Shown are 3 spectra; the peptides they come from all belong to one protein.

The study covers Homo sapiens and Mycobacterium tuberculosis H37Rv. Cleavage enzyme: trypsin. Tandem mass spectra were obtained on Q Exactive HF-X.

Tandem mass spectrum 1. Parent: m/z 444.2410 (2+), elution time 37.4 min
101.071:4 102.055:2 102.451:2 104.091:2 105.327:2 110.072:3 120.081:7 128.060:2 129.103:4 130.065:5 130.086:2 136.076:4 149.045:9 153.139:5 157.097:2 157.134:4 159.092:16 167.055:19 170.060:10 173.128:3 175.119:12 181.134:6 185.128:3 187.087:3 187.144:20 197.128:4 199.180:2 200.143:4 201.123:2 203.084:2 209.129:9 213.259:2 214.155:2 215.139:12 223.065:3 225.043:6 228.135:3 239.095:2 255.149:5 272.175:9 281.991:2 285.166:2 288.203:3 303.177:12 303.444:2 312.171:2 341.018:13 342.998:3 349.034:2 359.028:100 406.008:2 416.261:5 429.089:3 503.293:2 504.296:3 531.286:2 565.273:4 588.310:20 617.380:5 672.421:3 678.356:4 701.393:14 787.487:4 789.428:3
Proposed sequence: WLGDQLR (prob. 99%)
Peak assignments:
101.071 4 imm(Q)
102.055 2 ?
102.451 2 ?
104.091 2 ?
105.327 2 ?
110.072 3 ?
120.081 7 ?
128.060 2 ?
129.103 4 ?
130.065 5 ?
130.086 2 ?
136.076 4 ?
149.045 9 ?
153.139 5 ?
157.097 2 ?
157.134 4 ?
159.092 16 imm(W)
167.055 19 ?
170.060 10 ?
173.128 3 ?
175.119 12 y1+
181.134 6 ?
185.128 3 ?
187.087 3 ?
187.144 20 ?
197.128 4 ?
199.180 2 ?
200.143 4 ?
201.123 2 ?
203.084 2 ?
209.129 9 ?
213.259 2 ?
214.155 2 ?
215.139 12 ?
223.065 3 ?
225.043 6 ?
228.135 3 ?
239.095 2 ?
255.149 5 ?
272.175 9 a2+
281.991 2 ?
285.166 2 ?
288.203 3 y2+
303.177 12 ?
303.444 2 ?
312.171 2 ?
341.018 13 ?
342.998 3 ?
349.034 2 ?
359.028 100 ?
406.008 2 ?
416.261 5 y3+
429.089 3 ?
503.293 2 ?
504.296 3 ?
531.286 2 y4+
565.273 4 ?
588.310 20 y5+
617.380 5 ?
672.421 3 ?
678.356 4 ?
701.393 14 y6+
787.487 4 ?
789.428 3 ?

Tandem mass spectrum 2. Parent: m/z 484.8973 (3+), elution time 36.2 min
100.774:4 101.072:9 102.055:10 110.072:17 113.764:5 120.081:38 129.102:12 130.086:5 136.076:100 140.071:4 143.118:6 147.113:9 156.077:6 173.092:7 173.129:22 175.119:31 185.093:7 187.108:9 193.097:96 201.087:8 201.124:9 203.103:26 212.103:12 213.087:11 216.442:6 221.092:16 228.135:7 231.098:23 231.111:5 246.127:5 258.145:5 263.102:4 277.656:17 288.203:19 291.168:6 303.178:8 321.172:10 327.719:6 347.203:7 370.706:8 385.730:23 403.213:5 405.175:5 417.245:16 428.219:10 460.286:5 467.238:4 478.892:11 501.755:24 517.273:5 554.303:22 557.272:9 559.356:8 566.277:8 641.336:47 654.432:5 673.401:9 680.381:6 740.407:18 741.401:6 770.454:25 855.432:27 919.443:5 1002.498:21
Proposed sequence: GYTEFDVSHELR (prob. 99%)
Peak assignments:
100.774 4 ?
101.072 9 ?
102.055 10 imm(E)
110.072 17 imm(H)
113.764 5 ?
120.081 38 imm(F)
129.102 12 ?
130.086 5 ?
136.076 100 imm(Y)
140.071 4 ?
143.118 6 ?
147.113 9 ?
156.077 6 ?
173.092 7 ?
173.129 22 ?
175.119 31 y1+
185.093 7 ?
187.108 9 int(VS)
193.097 96 a2+
201.087 8 ?
201.124 9 ?
203.103 26 int(TE-CO)
212.103 12 ?
213.087 11 int(TE-H2O)
216.442 6 ?
221.092 16 b2+
228.135 7 ?
231.098 23 int(TE)
231.111 5 ?
246.127 5 ?
258.145 5 ?
263.102 4 int(FD)
277.656 17 y4++
288.203 19 y2+
291.168 6 ?
303.178 8 ?
321.172 10 y5++
327.719 6 ?
347.203 7 ?
370.706 8 y6++
385.730 23 ?
403.213 5 ?
405.175 5 ?
417.245 16 y3+
428.219 10 y7++
460.286 5 ?
467.238 4 ?
478.892 11 precursor-H2O+++
501.755 24 y8++
517.273 5 ?
554.303 22 y4+
557.272 9 y9-H2O++
559.356 8 ?
566.277 8 y9++
641.336 47 y5+
654.432 5 ?
673.401 9 ?
680.381 6 ?
740.407 18 y6+
741.401 6 ?
770.454 25 ?
855.432 27 y7+
919.443 5 ?
1002.498 21 y8+

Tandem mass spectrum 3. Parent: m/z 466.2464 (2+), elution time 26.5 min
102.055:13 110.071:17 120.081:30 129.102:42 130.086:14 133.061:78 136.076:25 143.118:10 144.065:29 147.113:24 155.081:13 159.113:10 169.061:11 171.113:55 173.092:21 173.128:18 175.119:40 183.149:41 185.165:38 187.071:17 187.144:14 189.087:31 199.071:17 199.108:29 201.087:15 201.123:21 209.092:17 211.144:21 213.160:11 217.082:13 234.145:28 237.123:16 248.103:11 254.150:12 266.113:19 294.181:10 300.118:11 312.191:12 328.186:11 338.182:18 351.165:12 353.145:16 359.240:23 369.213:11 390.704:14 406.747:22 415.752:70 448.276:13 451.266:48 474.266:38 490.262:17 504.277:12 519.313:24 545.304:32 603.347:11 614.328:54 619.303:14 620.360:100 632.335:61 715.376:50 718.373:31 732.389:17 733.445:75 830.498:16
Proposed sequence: EGLSADLAR (prob. 99%)
Peak assignments:
102.055 13 a1+
110.071 17 ?
120.081 30 ?
129.102 42 ?
130.086 14 ?
133.061 78 ?
136.076 25 ?
143.118 10 ?
144.065 29 ?
147.113 24 ?
155.081 13 ?
159.113 10 ?
169.061 11 b2-H2O+
171.113 55 ?
173.092 21 ?
173.128 18 ?
175.119 40 y1+
183.149 41 ?
185.165 38 ?
187.071 17 b2+
187.144 14 ?
189.087 31 ?
199.071 17 ?
199.108 29 ?
201.087 15 ?
201.123 21 ?
209.092 17 ?
211.144 21 ?
213.160 11 ?
217.082 13 ?
234.145 28 ?
237.123 16 ?
248.103 11 ?
254.150 12 ?
266.113 19 ?
294.181 10 ?
300.118 11 ?
312.191 12 ?
328.186 11 ?
338.182 18 ?
351.165 12 ?
353.145 16 ?
359.240 23 y3+
369.213 11 ?
390.704 14 ?
406.747 22 ?
415.752 70 ?
448.276 13 ?
451.266 48 ?
474.266 38 y4+
490.262 17 ?
504.277 12 ?
519.313 24 ?
545.304 32 y5+
603.347 11 ?
614.328 54 y6-H2O+
619.303 14 ?
620.360 100 ?
632.335 61 y6+
715.376 50 ?
718.373 31 ?
732.389 17 ?
733.445 75 ?
830.498 16 ?
Another precursor seems to contribute: TPLTATLSK, charge 2, m/z 466.28; its peaks: 147.113 = y1+, 199.108 = b2+, 234.145 = y2+, 312.191 = b3+, 448.276 = y4+, 519.313 = y5+, 620.360 = y6+, 733.445 = y7+, 830.498 = y8+

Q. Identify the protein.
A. Glutamate decarboxylase (gadB, I6YG46, Mycobacterium tuberculosis).

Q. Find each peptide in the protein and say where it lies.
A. WLGDQLR (353-359), GYTEFDVSHELR (385-396), EGLSADLAR (423-431).

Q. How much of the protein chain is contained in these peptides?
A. Residue count: 28 covered of 460 total (6%).